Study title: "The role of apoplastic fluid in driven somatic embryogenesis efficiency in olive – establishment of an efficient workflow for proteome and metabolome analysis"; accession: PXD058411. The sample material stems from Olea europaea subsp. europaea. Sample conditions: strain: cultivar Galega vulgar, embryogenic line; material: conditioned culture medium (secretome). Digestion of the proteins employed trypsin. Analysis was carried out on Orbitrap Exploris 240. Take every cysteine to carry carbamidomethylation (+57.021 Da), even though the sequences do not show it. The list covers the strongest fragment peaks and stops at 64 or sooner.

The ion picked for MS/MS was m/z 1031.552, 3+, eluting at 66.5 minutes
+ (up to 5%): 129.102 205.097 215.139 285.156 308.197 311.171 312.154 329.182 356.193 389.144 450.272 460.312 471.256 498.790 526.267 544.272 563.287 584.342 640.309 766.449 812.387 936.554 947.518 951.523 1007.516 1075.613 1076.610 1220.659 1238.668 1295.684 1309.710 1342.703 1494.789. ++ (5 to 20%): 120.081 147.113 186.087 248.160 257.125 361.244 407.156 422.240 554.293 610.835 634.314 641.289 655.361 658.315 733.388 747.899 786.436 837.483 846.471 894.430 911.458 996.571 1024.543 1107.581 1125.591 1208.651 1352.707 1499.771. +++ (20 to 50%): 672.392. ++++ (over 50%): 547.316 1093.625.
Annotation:
y1 147.113
y2 248.160
y3 361.244
y4 460.312
y6 672.392
y7 786.436
y9 996.571
y9++ 498.790
y10 1093.625
y10++ 547.316
y11 1208.651
y12 1295.684
y13 1352.707
y14 1499.771
b4 329.182
b6 544.272
b7 658.315
b9 812.387
b10 911.458
b11 1024.543
b12 1125.591
b13 1238.668
b14 1309.710
b16 1494.789
y1-H2O 129.102
y6-NH3 655.361
y10-H2O 1075.613
b4-H2O 311.171
b7-H2O 640.309
b7-NH3 641.289
b10-NH3 894.430
b11-NH3 1007.516
b12-H2O 1107.581
b13-H2O 1220.659
int. AN 186.087
int. FG 205.097
int. IT 215.139
int. ANA 257.125
int. NAV 285.156
int. PPI 308.197
int. PDV 312.154
int. ANAV 356.193
int. FGSD 407.156
int. PPIN 422.240
immonium F 120.081
y10-H2O isotope 1076.610
Leading candidate: AGLSSQNPGVITIANAVFGSDPPINPDVLTK
Confidence in the match: firm, 99%
Modified residues: none; Calculated monoisotopic mass: 3091.6190 Da; Explained intensity: 80%